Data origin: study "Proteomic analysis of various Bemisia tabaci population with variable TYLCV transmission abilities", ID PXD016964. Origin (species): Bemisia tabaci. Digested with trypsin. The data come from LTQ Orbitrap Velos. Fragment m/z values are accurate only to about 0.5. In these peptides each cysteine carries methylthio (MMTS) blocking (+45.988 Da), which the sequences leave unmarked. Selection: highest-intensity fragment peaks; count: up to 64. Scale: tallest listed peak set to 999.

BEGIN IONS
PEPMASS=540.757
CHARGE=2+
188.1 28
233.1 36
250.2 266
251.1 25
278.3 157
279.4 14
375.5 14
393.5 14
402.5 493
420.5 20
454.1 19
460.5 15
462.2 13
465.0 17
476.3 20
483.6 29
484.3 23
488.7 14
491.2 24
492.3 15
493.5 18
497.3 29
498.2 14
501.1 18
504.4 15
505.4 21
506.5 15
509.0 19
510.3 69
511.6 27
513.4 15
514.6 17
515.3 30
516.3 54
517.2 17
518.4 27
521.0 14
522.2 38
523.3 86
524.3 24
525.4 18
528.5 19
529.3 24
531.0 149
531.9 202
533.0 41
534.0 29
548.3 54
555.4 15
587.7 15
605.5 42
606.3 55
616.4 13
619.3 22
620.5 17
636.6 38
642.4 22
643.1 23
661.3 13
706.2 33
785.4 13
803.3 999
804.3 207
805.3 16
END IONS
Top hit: NYPSAGATGSR (confidence 99%)
Modifications: none; Theoretical neutral mass: 1079.4996 Da; Intensity explained: 65%; Bond coverage: 5 of 10; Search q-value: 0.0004; Source protein: ERC protein 2 (BEMITA_LOCUS10832, A0A9P0AI73); Position in protein: 42-52; Organism: Bemisia tabaci; Observed mass: 1079.499 Da; Order not fixed by the main ion series: N1-Y2, A7-R11
Explained peaks:
mz,ion
250.2,a2
278.3,b2
402.5,y9++
491.2,y5
516.3,b5-NH3
517.2,b5-NH3 iso1
531.9,prec-H2O++
548.3,y6
619.3,y7
643.1,b7-H2O
706.2,y8
803.3,y9
804.3,y9 iso1